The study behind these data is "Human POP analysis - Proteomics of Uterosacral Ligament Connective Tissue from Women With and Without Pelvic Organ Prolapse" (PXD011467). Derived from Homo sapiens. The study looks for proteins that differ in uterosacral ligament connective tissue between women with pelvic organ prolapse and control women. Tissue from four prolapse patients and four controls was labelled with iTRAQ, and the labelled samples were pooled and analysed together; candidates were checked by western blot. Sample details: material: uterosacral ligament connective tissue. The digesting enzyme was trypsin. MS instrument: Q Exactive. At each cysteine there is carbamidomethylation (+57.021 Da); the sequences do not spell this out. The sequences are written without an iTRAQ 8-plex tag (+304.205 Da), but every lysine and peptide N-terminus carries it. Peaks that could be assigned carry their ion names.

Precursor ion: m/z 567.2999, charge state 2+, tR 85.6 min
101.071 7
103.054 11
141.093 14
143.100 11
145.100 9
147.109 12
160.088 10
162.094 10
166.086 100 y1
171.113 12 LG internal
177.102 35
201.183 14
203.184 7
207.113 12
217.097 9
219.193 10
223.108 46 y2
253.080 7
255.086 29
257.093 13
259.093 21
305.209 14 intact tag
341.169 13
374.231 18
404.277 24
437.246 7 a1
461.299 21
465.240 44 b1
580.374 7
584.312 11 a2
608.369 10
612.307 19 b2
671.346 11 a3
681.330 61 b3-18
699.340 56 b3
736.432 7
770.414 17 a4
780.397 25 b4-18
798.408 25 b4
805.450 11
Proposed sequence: CFSVLGF
Probability correct: 0.99
Other contenders: n/a
Modified residues: only the fixed ones
Elemental formula: C46[13C]7H80N11[15N]O13S
Calculated monoisotopic mass: 1132.5894 Da
Precursor mass error: -3.6 ppm
Share of listed intensity explained: 56%
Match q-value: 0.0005
From protein: X-ray repair cross-complementing protein 5 (XRCC5, P13010)
Order not fixed by the main ion series: none